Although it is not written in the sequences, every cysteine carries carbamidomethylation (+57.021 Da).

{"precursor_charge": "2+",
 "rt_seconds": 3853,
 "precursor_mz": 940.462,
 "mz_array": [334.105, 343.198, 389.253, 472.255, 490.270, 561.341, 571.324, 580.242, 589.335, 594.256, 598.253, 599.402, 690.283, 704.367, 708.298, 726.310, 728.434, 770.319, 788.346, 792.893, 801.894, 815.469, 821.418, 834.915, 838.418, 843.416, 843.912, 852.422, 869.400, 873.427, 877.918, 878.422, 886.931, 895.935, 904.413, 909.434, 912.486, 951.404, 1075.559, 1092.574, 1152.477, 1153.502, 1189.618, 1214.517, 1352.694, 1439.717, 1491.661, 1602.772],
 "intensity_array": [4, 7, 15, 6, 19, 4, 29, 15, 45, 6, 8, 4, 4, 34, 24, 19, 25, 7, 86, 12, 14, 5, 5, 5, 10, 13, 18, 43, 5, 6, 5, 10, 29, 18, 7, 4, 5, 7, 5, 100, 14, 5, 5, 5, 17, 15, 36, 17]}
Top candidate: KFLPLESNYPYSYTSA [99%]
PTMs: none; Molecular formula: C89H126N18O27; Calculated mass: 1878.9040 Da; Matched intensity: 63%; Protein: Serine-repeat antigen protein 6 (SERA6, Q9TY96); Residues: 701-716; Measured neutral mass: 1878.909 Da; Specificity: one end was not made by the enzyme
Fragment assignments: 389.253 -> b3, 599.402 -> b5, 728.434 -> b6, 788.346 -> y7, 792.893 -> b13-H2O++, 801.894 -> b13++, 815.469 -> b7, 843.416 -> b14-H2O++, 843.912 -> b14-NH3++, 852.422 -> b14++, 886.931 -> b15-H2O++, 895.935 -> b15++, 912.486 -> b8-NH3, 951.404 -> y8, 1075.559 -> b9-NH3, 1092.574 -> b9, 1152.477 -> y10, 1189.618 -> b10, 1352.694 -> b11, 1439.717 -> b12, 1491.661 -> y13, 1602.772 -> b13

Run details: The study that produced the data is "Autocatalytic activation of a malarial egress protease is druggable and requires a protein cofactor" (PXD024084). Material from Plasmodium falciparum 3D7 was analysed. Sample conditions: material: schizonts (in human erythrocytes); extract: anti-HA immunoprecipitate, SDS-PAGE gel band; fraction: gel band H. The peptides come from proteins digested with trypsin. Setup: Orbitrap Fusion Lumos, CID.